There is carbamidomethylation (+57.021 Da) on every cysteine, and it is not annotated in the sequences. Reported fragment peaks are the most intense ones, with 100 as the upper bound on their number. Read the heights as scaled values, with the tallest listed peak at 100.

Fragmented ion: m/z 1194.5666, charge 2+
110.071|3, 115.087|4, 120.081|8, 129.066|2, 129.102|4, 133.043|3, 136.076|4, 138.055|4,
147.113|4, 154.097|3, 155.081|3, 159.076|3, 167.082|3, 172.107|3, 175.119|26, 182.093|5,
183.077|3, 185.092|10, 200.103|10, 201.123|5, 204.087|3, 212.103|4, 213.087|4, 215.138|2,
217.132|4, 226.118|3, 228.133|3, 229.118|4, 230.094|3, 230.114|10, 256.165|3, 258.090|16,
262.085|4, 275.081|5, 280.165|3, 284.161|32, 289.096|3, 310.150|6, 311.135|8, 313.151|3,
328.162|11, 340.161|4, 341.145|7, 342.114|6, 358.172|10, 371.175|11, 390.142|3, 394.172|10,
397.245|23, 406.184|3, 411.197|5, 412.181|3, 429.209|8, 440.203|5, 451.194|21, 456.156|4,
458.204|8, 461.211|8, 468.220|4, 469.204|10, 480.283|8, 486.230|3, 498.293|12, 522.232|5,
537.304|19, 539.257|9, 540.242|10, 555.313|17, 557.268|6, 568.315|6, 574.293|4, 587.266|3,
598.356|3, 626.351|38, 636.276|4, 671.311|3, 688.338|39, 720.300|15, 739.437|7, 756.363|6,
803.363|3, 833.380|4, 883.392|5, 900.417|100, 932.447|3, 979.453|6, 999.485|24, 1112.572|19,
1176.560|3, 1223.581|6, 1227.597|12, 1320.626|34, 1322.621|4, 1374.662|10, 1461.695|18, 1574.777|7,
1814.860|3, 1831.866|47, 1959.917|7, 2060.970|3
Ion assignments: y1 175.119; y4 461.211; y5 574.293; y6 688.338; y7 803.363; y8 900.417; y9 999.485; y10 1112.572; y11 1227.597; y12 1374.662; y13 1461.695; y14 1574.777; y16 1831.866; y18 1959.917; y19 2060.970; b2 200.103; b3 328.162; b4 429.209; b5 486.230; b6 557.268; y6-NH3 671.311; y8-NH3 883.392; b2-H2O 182.093; b2-NH3 183.077; b3-H2O 310.150; b3-NH3 311.135; b4-H2O 411.197; b4-NH3 412.181; b5-H2O 468.220; b5-NH3 469.204; b6-H2O 539.257; b6-NH3 540.242; a2 172.107; internal GA 129.066; internal TG 159.076; internal PD-CO 185.092; internal LS 201.123; internal QT-H2O 212.103; internal PD 213.087; internal GAP 226.118; internal NL 228.133; internal DI 229.118; internal PC-CO 230.094; internal QT 230.114; internal PC 258.090; internal AQTG 358.172; internal PCL 371.175; internal PCLS 458.204; internal PCLSFD 720.300; imm. F 120.081; imm. C(cam) 133.043
Likeliest peptide: QAQTGAPCLSFDIVPDNLGNDR
ID confidence: confident, 99%
Modifications: only the fixed ones
Molecular formula: C100H158N30O36S
Monoisotopic mass: 2387.1176 Da
Mass error: +0.4 ppm
Matched intensity: 60%
Bonds covered: 17 of 21
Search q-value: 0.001
Cleavage: one end was not made by the enzyme

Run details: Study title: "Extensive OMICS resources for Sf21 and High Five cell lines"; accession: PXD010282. Species in the dataset: Spodoptera frugiperda and Trichoplusia ni. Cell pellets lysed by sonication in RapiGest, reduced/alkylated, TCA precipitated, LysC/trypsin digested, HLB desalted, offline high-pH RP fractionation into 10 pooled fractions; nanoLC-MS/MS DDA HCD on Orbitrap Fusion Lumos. Conditions of this sample: strain: Sf21; material: cells; extract: tryptic peptides, high pH reversed-phase prefractionated; method: MaxQuant Andromeda peak list, HCD FTMS. Proteolysis was carried out with trypsin. Processing: isotope clusters collapsed and converted to charge 1; other peaks left as measured.